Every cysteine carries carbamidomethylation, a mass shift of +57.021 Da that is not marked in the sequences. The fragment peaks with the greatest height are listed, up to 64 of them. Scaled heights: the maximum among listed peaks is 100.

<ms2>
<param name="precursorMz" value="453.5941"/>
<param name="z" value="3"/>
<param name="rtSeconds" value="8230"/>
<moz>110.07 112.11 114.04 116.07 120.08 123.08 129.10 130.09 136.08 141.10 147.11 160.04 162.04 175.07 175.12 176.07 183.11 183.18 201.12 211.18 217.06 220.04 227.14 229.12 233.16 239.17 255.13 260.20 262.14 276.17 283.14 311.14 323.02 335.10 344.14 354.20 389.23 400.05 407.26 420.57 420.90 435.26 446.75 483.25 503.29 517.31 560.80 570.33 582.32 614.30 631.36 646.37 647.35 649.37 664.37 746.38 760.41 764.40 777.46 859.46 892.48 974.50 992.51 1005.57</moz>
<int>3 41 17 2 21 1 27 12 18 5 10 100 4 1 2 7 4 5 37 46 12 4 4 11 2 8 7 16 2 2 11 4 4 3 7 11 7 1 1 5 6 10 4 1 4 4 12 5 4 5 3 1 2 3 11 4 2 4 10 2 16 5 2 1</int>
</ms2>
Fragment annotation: a2 at 211.18, y1-H2O at 129.10, F immonium at 120.08, y7 at 892.48, y1-NH3 at 130.09, y9^2 at 560.80, y5 at 664.37, b3 at 354.20, y1 at 147.11, y6 at 777.46, b2 at 239.17, y6^2 at 389.23, internal-DLD at 344.14, y7^2 at 446.75, y4 at 517.31, y8^2 at 503.29, y5-NH3 at 647.35, y2 at 262.14, y5-H2O at 646.37, y8 at 1005.57
Candidate: [+26.0157]-VLDLDLFRVDK - probable, 85%
Calculated mass: 1357.7606 Da; Error: -0.1 ppm; Intensity explained: 36%; Bonds covered: 8 of 10; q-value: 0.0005; Source protein: Serine--tRNA ligase, cytoplasmic (SARS1, P49591); Location: 2-12; Measured neutral mass: 1357.760 Da; Order not shown by the fragments: V1-L2, R8-V9

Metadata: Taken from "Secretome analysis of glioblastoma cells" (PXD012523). The sample was prepared from Homo sapiens. Recorded for this sample: strain: LN308 glioblastoma cell line; material: conditioned medium (secretome); medium: serum-free DMEM; extract: ethanol-precipitated proteins, tryptic digest. The proteins had been digested by trypsin. These are HCD spectra acquired on Q Exactive.